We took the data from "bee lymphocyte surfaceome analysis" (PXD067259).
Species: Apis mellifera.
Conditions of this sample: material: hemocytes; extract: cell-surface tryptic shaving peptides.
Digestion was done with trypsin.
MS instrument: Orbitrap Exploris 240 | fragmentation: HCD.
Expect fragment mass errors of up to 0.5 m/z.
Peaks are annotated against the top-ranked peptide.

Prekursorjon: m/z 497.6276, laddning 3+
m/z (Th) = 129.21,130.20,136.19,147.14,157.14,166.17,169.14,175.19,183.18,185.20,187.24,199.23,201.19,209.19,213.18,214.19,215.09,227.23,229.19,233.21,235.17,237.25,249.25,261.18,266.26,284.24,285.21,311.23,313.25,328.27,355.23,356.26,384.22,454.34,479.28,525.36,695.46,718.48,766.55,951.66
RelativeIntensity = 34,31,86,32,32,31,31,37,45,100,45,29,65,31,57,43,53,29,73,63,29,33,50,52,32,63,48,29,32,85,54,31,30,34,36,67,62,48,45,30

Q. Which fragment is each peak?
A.
| m/z | ion |
|---|---|
| 147.14 | y1 |
| 284.24 | y2 |
| 355.23 | y3 |
| 454.34 | y4 |
| 525.36 | y5 |
| 695.46 | y7 |
| 766.55 | y8 |
| 384.22 | y8++ |
| 951.66 | y10 |
| 229.19 | b2 |
| 328.27 | b3 |
| 266.26 | y2-H2O |
| 311.23 | b3-NH3 |
| 201.19 | a2 |
| 227.23 | y7-NH3+++ or y4++ |

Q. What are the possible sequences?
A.
- LDVIVNAAGIAVAHK | 99%

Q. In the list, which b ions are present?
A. b2 and b3.

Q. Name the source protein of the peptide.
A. 3-hydroxyacyl-CoA dehydrogenase type-2 (725274, A0A7M7G1R7), residues 78 to 92.

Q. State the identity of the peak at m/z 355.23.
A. The ion y3 gives the peak at m/z 355.23; it corresponds to the last 3 residues (AHK), charge 1+.